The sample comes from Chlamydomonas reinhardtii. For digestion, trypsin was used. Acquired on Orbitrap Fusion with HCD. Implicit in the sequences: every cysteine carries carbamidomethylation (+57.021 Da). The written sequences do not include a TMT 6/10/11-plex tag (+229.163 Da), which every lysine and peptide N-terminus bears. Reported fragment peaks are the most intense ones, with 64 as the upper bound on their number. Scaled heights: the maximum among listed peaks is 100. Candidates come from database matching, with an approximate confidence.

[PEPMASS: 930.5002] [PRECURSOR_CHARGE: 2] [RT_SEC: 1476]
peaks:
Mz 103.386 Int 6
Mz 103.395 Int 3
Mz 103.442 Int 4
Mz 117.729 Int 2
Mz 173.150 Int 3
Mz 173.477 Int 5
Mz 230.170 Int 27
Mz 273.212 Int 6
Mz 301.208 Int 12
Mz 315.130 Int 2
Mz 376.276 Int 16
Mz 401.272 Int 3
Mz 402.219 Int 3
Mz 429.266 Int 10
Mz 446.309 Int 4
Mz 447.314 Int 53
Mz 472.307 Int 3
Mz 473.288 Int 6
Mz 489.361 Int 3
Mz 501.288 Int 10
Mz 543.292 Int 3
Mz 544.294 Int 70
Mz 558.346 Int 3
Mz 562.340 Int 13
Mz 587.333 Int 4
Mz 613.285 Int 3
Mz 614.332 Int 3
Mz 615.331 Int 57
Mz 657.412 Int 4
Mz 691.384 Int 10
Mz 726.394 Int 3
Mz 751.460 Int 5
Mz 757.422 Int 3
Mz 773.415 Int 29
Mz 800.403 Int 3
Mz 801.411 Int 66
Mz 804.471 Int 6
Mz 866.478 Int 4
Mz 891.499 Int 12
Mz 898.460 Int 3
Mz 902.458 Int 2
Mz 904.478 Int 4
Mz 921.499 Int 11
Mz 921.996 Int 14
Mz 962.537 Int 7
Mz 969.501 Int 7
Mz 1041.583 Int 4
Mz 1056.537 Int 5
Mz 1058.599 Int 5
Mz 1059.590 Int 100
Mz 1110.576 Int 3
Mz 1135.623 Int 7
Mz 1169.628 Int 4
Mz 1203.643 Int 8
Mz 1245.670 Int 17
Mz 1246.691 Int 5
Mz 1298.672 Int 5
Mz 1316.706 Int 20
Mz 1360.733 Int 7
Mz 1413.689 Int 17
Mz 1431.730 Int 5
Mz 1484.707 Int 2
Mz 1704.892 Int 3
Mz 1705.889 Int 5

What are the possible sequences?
{"AQDAWPASLEDAK": 0.99}

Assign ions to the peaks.
230.170 is whole tag, 273.212 is a1, 301.208 is b1, 315.130 is internal QDA, 376.276 is y1, 401.272 is a2, 429.266 is b2, 447.314 is y2, 544.294 is b3, 562.340 is y3, 587.333 is a4, 613.285 is internal PASLED, 614.332 is y9-H2O++, 615.331 is b4, 691.384 is y4, 773.415 is a5, 801.411 is b5, 804.471 is y5, 891.499 is y6, 898.460 is b6, 921.499 is p-H2O++, 921.996 is p-H2O++ 13C, 962.537 is y7, 969.501 is b7, 1041.583 is y8-H2O, 1056.537 is b8, 1059.590 is y8, 1245.670 is y9, 1298.672 is b10, 1316.706 is y10, 1413.689 is b11, 1431.730 is y11

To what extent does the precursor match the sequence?
We calculate m/z 930.4988, so the error is +1.5 ppm.

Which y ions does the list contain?
y1, y2, y3, y4, y5, y6, y7, y8, y9, y10 and y11.